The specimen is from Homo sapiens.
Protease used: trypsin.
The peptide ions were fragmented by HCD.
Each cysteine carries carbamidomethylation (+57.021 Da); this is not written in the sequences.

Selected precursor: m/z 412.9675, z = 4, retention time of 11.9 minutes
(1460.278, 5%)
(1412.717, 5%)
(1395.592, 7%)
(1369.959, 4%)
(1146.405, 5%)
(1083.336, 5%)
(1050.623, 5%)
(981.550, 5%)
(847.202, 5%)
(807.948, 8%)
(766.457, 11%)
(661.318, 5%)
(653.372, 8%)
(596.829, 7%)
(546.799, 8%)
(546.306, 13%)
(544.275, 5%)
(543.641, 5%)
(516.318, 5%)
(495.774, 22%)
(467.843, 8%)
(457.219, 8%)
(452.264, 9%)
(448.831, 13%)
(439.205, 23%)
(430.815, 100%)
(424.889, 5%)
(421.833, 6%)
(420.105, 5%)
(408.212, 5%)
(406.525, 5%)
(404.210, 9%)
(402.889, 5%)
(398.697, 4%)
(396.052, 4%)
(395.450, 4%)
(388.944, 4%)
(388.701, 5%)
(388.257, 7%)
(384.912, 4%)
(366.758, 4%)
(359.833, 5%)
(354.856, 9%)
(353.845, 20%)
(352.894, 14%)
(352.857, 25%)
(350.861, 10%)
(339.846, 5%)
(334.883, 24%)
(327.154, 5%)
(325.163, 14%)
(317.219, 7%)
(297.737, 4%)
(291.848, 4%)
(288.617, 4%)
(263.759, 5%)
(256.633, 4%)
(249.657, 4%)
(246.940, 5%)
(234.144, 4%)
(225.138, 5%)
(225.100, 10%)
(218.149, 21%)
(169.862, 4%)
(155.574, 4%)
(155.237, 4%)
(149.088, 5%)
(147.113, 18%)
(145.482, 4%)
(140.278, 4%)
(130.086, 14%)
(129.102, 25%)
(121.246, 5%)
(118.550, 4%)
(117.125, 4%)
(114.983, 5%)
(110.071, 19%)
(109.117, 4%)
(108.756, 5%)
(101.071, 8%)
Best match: (ac)-RGSNTTSHLHQAVAK (near certain, 99%)
Mods: acetylation on the N-terminus
Formula: C68H113N25O23
Mass error: -2.0 ppm
Share of listed intensity explained: 33%
Bonds covered: 11 of 14
Measured neutral mass: 1647.841 Da
Order not shown by the fragments: R1-N4
Explained peaks: 129.102 [y1-18] | 439.205 [b4-18] | 495.774 [y9(2+)] | 218.149 [y2] | 110.071 [immonium H] | 147.113 [y1] | 130.086 [y1-17] | 325.163 [b3-18] | 546.306 [y10(2+)] | 766.457 [y7] | 452.264 [y8(2+)] | 457.219 [b4] | 653.372 [y6] | 101.071 [immonium Q] | 388.257 [y4] | 317.219 [y3] | 596.829 [y11(2+)] | 516.318 [y5]